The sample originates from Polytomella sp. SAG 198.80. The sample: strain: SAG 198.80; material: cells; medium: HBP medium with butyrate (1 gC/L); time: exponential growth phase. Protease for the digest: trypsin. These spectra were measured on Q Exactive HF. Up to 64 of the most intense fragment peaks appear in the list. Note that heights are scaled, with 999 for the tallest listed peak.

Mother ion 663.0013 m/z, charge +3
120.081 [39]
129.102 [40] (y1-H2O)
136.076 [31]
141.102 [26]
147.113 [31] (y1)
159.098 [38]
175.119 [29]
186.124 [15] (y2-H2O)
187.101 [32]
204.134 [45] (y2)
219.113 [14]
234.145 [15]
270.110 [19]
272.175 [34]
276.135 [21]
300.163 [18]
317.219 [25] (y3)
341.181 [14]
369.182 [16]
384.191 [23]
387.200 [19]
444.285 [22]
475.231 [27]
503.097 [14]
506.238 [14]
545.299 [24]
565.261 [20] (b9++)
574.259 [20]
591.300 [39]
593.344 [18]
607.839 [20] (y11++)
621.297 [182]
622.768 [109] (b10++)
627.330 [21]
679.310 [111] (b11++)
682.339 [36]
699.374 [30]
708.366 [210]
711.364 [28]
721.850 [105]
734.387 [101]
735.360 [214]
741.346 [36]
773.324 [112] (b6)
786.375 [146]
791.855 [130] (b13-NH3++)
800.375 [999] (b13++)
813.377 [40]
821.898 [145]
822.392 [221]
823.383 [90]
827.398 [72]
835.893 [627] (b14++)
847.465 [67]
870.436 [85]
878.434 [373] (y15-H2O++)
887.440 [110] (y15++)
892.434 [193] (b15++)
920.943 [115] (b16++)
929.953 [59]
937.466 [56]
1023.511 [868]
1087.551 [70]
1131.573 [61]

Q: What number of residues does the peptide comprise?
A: 17 residues in total.

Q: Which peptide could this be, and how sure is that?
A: RGEWEDAERDLLEALGK
Posterior probability: 99%

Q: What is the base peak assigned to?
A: That peak, m/z 800.375, is b13++: the first 13 residues (RGEWEDAERDLLE), charge 2+.

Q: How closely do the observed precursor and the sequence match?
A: Calc. m/z 663.0008, error +0.7 ppm.

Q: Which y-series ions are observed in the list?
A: y1, y2, y3, y11 and y15.

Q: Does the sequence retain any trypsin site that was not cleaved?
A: The peptide has 2, after R1 and R9.